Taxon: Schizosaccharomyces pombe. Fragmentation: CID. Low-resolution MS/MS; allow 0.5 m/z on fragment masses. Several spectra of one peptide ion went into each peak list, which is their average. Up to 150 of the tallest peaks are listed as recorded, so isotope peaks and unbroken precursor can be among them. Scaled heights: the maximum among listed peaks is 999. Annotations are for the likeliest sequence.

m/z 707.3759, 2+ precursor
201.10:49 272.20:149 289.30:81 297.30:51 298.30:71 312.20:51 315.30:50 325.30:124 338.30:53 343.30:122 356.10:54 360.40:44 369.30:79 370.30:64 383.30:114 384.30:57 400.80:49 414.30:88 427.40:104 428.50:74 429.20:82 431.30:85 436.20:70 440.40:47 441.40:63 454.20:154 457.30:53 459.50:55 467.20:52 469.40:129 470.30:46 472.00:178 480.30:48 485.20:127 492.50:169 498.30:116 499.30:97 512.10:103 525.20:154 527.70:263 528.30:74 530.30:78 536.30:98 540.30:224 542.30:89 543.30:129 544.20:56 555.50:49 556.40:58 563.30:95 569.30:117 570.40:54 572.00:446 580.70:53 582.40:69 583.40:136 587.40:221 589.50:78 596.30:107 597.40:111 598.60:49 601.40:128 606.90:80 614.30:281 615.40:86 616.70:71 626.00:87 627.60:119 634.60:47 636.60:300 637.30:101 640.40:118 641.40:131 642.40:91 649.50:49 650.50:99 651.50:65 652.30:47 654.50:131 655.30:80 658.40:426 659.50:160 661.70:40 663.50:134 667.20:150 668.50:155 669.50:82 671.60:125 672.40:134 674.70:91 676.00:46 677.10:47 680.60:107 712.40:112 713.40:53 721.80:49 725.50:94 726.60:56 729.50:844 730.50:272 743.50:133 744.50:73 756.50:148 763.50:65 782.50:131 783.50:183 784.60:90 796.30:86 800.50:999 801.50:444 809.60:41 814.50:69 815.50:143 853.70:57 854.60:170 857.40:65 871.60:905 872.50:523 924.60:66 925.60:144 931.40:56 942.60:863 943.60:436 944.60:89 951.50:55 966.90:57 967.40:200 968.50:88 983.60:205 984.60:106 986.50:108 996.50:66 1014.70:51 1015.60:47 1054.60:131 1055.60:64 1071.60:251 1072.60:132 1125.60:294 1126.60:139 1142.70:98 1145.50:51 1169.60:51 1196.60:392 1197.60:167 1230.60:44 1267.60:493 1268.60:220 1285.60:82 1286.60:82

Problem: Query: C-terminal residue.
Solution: Lysine (K)

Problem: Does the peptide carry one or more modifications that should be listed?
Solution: No, none.

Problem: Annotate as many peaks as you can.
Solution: y3+ +AAK = 289.30 | y5+ +AA = 431.30 | y6+ +R = 587.40 | y7+ +A = 658.40 | y8+ +A = 729.50 | y9+ +A = 800.50 | y9++ = 400.80 | y10+ +A = 871.60 | y11+ +A = 942.60 | y11++ = 472.00 | y12+ +E = 1071.60 | y12++ = 536.30 | y13+ +A = 1142.70 | y13++ = 572.00 | y14++ +E = 636.60 | b6+ = 543.30 | b7+ +A = 614.30 | b11+ = 983.60 | b12+ +A = 1054.60 | b13+ +A = 1125.60 | b14+ +A = 1196.60 | b15+ +A = 1267.60 | y2-NH3+ = 201.10 | y5-NH3+ = 414.30 | y7-H2O+ = 640.40 | y7-NH3+ = 641.40 | y8-NH3+ = 712.40 | y9-NH3+ = 783.50 | y11-H2O+ = 924.60 | b5-H2O+ = 454.20 | b6-H2O+ = 525.20 | b7-H2O+ = 596.30 | b3+ or y3-NH3+ = 272.20 | b4+ or y4-NH3+ = 343.30 | b6+ isotope = 544.20 | b7+ isotope = 615.40 | y7+ isotope = 659.50 | y8-NH3+ isotope = 713.40 | y8+ isotope = 730.50 | y9-NH3+ isotope = 784.60 | y9+ isotope = 801.50 | y10+ isotope = 872.50 | y11+ isotope = 943.60 | b11+ isotope = 984.60 | b12+ isotope = 1055.60 | y12+ isotope = 1072.60 | b13+ isotope = 1126.60 | b14+ isotope = 1197.60 | b15+ isotope = 1268.60

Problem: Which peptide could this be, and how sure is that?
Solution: AAEAEAAAAARAAAAK
ID confidence: very strong
Other contenders: none

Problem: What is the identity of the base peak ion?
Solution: m/z 800.50 is y9+: the last 9 residues (AAARAAAAK), charge 1+.

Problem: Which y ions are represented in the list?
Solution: y3, y5, y6, y7, y8, y9, y10, y11, y12, y13 and y14.

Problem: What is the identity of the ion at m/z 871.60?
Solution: The signal at m/z 871.60 is annotated y10+: the last 10 residues (AAAARAAAAK), charge 1+.

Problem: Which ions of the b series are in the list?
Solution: b6, b7, b11, b12, b13, b14 and b15.